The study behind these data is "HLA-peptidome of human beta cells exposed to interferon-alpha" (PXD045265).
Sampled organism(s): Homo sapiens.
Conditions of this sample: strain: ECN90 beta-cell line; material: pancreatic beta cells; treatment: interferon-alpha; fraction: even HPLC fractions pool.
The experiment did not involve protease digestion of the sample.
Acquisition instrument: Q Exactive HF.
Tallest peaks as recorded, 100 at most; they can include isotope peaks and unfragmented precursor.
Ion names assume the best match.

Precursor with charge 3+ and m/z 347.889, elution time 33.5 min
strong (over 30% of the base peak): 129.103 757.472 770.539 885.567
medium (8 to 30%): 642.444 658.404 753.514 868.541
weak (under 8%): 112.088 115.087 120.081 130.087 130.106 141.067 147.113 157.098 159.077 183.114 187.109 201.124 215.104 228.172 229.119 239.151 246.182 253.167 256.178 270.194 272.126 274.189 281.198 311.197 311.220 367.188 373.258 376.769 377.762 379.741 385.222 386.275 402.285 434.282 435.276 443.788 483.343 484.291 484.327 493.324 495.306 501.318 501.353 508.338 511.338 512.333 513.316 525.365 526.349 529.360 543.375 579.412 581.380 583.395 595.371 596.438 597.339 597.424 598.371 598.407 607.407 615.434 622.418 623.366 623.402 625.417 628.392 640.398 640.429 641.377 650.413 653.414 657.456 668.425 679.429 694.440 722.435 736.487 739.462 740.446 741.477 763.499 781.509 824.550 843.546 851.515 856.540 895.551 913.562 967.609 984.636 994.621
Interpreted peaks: 147.113 y1+, 246.182 y2+, 402.285 y3+, 501.353 y4+, 657.456 y5+, 770.539 y6+, 885.567 y7+, 984.636 y8+, 157.098 b2+, 272.126 b3+, 895.551 b8+, 130.087 y1-NH3+, 228.172 y2-H2O+, 483.343 y4-H2O+, 484.327 y4-NH3+, 640.429 y5-NH3+, 753.514 y6-NH3+, 868.541 y7-NH3+, 434.282 y7-H2O++, 967.609 y8-NH3+, 129.103 a2+, 187.109 VD-CO internal, 201.124 DI-CO internal, 215.104 VD internal, 229.119 DI internal, 256.178 RV internal, 270.194 IR internal, 385.222 DIR internal, 484.291 VDIR internal, 525.365 IRVR internal, 112.088 R-NH3 immonium, 130.106 a2+ 13C
Candidate peptides:
* GVDIRVRVK	0.99
Molecular formula: C45H84N16O12 | Explained intensity: 69% | Bonds covered: 8 of 8 | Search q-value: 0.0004 | Source protein: Small ribosomal subunit protein uS9 (RPS16, P62249) | Species: Homo sapiens